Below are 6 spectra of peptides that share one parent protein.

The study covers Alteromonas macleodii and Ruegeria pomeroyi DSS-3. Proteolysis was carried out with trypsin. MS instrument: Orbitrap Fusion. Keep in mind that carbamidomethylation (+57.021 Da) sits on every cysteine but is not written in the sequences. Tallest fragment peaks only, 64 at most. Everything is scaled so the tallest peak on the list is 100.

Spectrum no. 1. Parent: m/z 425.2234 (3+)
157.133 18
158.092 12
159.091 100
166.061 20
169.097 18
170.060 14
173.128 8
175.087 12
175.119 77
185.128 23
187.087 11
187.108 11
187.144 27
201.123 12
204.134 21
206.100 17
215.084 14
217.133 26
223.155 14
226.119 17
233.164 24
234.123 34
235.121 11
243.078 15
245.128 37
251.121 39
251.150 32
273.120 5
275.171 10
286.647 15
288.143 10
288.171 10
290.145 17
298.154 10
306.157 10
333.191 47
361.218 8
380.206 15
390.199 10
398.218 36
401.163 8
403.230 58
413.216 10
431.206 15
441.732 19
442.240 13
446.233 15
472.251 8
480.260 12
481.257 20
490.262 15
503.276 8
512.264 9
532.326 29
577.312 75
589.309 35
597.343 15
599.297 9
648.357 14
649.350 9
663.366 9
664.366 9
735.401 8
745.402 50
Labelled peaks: immonium W at 159.091; y4 at 577.312; y6 at 745.402; y2 at 333.191; a2 at 251.121; int(FIH) at 398.218; y7^2 at 441.732; int(PFW) at 431.206; y3 at 480.260; int(PAPF) at 413.216; int(HPA) at 306.157; int(PAPFW) at 599.297
Possible peptides:
1. MFIHPAPFWK, very high

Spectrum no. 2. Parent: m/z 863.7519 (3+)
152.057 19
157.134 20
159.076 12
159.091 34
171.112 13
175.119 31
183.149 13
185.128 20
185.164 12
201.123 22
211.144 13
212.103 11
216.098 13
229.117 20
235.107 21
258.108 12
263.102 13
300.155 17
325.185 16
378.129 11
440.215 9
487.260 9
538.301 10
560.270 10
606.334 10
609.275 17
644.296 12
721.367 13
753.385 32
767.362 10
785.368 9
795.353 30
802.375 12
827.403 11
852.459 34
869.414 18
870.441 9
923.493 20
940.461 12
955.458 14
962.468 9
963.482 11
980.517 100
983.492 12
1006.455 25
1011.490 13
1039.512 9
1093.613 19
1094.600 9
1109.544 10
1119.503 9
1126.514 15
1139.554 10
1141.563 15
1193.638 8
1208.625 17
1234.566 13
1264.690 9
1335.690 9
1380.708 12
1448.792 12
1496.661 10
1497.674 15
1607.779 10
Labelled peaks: y9 at 980.517; y7 at 852.459; immonium W at 159.091; y6 at 753.385; y1 at 175.119; b7 at 795.353; b9 at 1006.455; int(LS) at 201.123; int(DF-CO) at 235.107; y8 at 923.493; int(LD) at 229.117; y10 at 1093.613; b16^2 at 869.414; y11 at 1208.625; b6 at 609.275; int(PNL) at 325.185; b13 iso1 at 1497.674; b11 at 1234.566; int(IG) at 171.112; int(DF) at 263.102; int(SQ) at 216.098; int(AS) at 159.076; int(DFD) at 378.129; y9-NH3 at 963.482; b3-H2O at 212.103; a7 at 767.362; b10^2 at 560.270; b13 at 1496.661; y4 at 538.301; int(PNLD) at 440.215
Possible peptides:
1. AASQNHWPNLDFDIGAVNTYLSR, very high

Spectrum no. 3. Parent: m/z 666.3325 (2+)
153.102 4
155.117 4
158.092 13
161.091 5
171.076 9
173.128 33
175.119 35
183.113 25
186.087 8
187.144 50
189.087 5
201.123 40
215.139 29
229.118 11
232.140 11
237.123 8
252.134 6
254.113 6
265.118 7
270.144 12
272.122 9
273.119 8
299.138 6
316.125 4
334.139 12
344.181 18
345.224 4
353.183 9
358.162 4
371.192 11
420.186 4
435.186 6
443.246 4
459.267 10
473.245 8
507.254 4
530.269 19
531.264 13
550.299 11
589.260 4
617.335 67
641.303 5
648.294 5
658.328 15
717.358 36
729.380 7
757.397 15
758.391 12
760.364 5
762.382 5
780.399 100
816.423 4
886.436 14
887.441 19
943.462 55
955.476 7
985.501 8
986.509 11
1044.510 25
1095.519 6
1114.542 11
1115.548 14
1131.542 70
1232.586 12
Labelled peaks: y7 at 780.399; y10 at 1131.542; y6 at 617.335; y8 at 943.462; b2 at 201.123; y1 at 175.119; a2 at 173.128; y9 at 1044.510; b2-H2O at 183.113; y1-NH3 at 158.092; b3-H2O at 270.144; y11 at 1232.586; b4-H2O at 371.192; y2 at 232.140; y4 at 459.267; int(TS-H2O) at 171.076; int(SAN) at 273.119; int(AN) at 186.087; int(TY-CO) at 237.123; int(TY) at 265.118; int(TS-CO) at 161.091; int(TS) at 189.087; y7-H2O at 762.382; y3 at 345.224
Possible peptides:
1. VTSTYYSANLGR, very high
Further peaks fit a co-eluting peptide: TLEVEVQGPGSGR, 2+, precursor 664.84. Ions: b2 at 215.139; b3 at 344.181; y5 at 473.245; y6 at 530.269; y7 at 658.328; y8 at 757.397; y9 at 886.436; y10 at 985.501; y11 at 1114.542

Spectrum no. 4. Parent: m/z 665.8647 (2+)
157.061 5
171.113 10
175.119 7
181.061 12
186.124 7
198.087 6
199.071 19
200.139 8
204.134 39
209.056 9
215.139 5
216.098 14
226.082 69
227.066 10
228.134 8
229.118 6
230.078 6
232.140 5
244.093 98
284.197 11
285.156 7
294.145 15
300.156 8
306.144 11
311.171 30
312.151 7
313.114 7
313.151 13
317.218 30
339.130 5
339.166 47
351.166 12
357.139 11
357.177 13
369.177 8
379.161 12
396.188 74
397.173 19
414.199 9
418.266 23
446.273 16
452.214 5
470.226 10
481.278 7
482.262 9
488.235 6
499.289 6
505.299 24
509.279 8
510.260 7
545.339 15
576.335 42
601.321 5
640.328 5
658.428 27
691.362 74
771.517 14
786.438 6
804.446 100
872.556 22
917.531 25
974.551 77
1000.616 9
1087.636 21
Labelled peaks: y8 at 804.446; b2 at 244.093; y10 at 974.551; y7 at 691.362; b4-H2O at 396.188; b2-H2O at 226.082; b3-H2O at 339.166; y6 at 576.335; y2 at 204.134; y3 at 317.218; y9 at 917.531; y5 at 505.299; y4 at 418.266; y11 at 1087.636; b4-NH3 at 397.173; a2 at 216.098; b3 at 357.177; int(LGL) at 284.197; b2-NH3 at 227.066; int(LG) at 171.113; b4 at 414.199; int(NL) at 228.134; int(LDA) at 300.156; int(NL-CO) at 200.139; y2-H2O at 186.124; int(NLG) at 285.156; b5-NH3 at 510.260; int(LD) at 229.118; y8-H2O at 786.438; int(TL) at 215.139
Possible peptides:
1. ENLGLLDASTLGK, very high

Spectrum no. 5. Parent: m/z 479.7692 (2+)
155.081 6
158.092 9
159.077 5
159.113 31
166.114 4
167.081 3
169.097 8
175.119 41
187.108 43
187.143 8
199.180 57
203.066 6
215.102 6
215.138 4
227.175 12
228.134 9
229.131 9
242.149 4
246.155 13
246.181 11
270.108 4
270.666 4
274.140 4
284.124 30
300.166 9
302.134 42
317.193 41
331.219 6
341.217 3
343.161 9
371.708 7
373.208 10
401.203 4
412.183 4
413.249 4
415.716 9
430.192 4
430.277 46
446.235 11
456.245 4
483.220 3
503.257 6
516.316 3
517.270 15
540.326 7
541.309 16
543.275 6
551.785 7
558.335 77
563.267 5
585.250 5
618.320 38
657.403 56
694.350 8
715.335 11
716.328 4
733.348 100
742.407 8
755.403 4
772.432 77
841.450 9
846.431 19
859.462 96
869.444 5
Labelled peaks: y8 at 859.462; y5 at 558.335; y7 at 772.432; y6 at 657.403; y4 at 430.277; b2 at 187.108; b3 at 302.134; y3 at 317.193; y1 at 175.119; a2 at 159.113; b3-H2O at 284.124; y5-NH3 at 541.309; y2 at 246.155; a4 at 373.208; int(VQ) at 228.134; y2-NH3 at 229.131; y8-H2O at 841.450; y1-NH3 at 158.092; int(DVQ) at 343.161; y3-NH3 at 300.166; b2-H2O at 169.097; int(SD) at 203.066; int(DV) at 215.102; y4-NH3 at 413.249; int(SDVQ) at 430.192; int(DVQL) at 456.245; y7-NH3 at 755.403; a3 at 274.140; int(QL) at 242.149; b4 at 401.203; int(VQL) at 341.217
Possible peptides:
1. VSDVQLAAR, very high

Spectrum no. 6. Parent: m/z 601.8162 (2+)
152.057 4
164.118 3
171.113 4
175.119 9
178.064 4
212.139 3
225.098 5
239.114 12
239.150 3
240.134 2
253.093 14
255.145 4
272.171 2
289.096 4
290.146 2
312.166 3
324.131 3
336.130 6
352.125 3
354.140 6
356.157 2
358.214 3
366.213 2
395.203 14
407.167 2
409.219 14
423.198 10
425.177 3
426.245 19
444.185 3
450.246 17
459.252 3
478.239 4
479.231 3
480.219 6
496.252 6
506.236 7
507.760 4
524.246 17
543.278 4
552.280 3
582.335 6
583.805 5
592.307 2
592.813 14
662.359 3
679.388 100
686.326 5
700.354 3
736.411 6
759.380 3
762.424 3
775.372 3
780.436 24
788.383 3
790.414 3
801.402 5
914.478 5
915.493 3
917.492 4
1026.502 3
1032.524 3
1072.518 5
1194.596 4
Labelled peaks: y7 at 679.388; y8 at 780.436; y4 at 426.245; y9-H2O^2 at 450.246; b5 at 524.246; y4-NH3 at 409.219; prec-H2O^2 at 592.813; a4 at 395.203; int(DH) at 253.093; int(HT) at 239.114; b4 at 423.198; y1 at 175.119; b5-H2O at 506.236; a5 at 496.252; y6 at 582.335; int(DHT) at 354.140; int(DHT-H2O) at 336.130; int(DH-CO) at 225.098; y9 at 917.492; y10-H2O^2 at 507.760; y2-NH3 at 255.145; b2 at 171.113; y11-H2O^2 at 543.278; b8-H2O at 759.380; int(ADH) at 324.131; y11^2 at 552.280; y7-NH3 at 662.359; y10 at 1032.524; y3-NH3 at 312.166; y8-H2O at 762.424; int(ADHT) at 425.177; y9^2 at 459.252; y2 at 272.171
Possible peptides:
1. VADHTPGVPGPR, very high

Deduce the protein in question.
Sarcosine oxidase, alpha subunit family (SPO2345, Q5LQY7, Ruegeria pomeroyi).

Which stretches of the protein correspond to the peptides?
AASQNHWPNLDFDIGAVNTYLSR (96-118), MFIHPAPFWK (128-137), VADHTPGVPGPR (261-272), VSDVQLAAR (535-543), ENLGLLDASTLGK (664-676), VTSTYYSANLGR (952-963).

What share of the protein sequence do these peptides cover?
Covered residues: 79/1010 (8%).